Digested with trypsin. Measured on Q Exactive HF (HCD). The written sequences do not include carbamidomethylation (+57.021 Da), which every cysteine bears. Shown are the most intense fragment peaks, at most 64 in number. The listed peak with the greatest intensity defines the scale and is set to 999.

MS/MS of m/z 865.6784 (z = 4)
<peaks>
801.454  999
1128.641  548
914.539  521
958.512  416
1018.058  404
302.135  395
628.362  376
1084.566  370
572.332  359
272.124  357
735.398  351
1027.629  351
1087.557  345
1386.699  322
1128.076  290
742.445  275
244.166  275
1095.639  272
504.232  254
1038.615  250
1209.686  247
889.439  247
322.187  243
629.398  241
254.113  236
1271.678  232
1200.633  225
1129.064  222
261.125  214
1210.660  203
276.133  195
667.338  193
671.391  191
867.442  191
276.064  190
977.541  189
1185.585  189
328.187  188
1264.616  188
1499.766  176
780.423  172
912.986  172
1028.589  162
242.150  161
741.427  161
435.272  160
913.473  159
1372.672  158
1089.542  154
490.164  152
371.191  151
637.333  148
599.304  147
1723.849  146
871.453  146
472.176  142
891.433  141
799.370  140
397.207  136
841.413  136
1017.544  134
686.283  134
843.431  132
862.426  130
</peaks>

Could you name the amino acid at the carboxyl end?
Arginine, i.e. R.

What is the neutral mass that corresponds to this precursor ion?
Evaluating 4 × (m/z − 1.00728) gives 3458.684 Da.

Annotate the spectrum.
- b3-H2O, 272.124
- SVD internal, 302.135
- y2, 322.187
- VDI internal, 328.187
- b4-H2O, 371.191
- y3, 435.272
- b5, 504.232
- y4, 572.332
- b6-H2O, 599.304
- y5, 671.391
- y6, 742.445
- y23+++, 843.431
- y15++, 862.426
- y8, 958.512
- y19++, 1084.566
- y9, 1087.557
- y20++, 1128.076
- y21++, 1185.585
- y10, 1200.633
- y23++, 1264.616
- y11, 1271.678
- y25++, 1372.672
- y12, 1386.699
- y13, 1499.766
- y15, 1723.849

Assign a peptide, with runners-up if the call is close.
TTSVDIVSEGTDSPYALSHLDALESEAVHIFR, 99%

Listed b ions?
b5.